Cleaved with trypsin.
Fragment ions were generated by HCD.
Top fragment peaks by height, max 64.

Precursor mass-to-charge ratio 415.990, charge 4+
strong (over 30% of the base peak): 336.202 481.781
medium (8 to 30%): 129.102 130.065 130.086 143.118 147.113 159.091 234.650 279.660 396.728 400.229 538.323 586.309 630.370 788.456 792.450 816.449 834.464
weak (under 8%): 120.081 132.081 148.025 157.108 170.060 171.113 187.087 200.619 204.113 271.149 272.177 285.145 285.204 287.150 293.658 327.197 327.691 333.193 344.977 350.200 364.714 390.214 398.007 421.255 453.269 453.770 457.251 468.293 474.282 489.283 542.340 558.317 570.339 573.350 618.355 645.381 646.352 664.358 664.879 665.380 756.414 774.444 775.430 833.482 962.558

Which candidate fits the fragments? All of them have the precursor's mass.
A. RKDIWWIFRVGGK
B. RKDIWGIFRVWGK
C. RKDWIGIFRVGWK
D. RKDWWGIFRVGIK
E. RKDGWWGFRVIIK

The peptide is RKDWIGIFRVGWK (C). Tally of matched b and y ions: 7 for A, 14 for B, 19 for C, 7 for D and 5 for E.

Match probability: 99%
Peak annotations: 147.11: y1 | 333.19: y2 | 390.21: y3 | 489.28: y4 | 645.38: y5 | 792.45: y6 | 396.73: y6²⁺ | 453.27: y7²⁺ | 962.56: y8 | 481.78: y8²⁺ | 538.32: y9²⁺ | 285.20: b2 | 400.23: b3 | 200.62: b3²⁺ | 586.31: b4 | 293.66: b4²⁺ | 350.20: b5²⁺ | 756.41: b6 | 664.88: b11²⁺ | 129.10: y1-H2O | 130.09: y1-NH3 | 775.43: y6-NH3 | 285.15: b4-NH3²⁺ | 558.32: a4 | 143.12: internal-IG-CO | 171.11: internal-IG | 474.28: internal-GIFR | 120.08: imm F | 159.09: imm W | 453.77: y7²⁺ isotope | 665.38: b11²⁺ isotope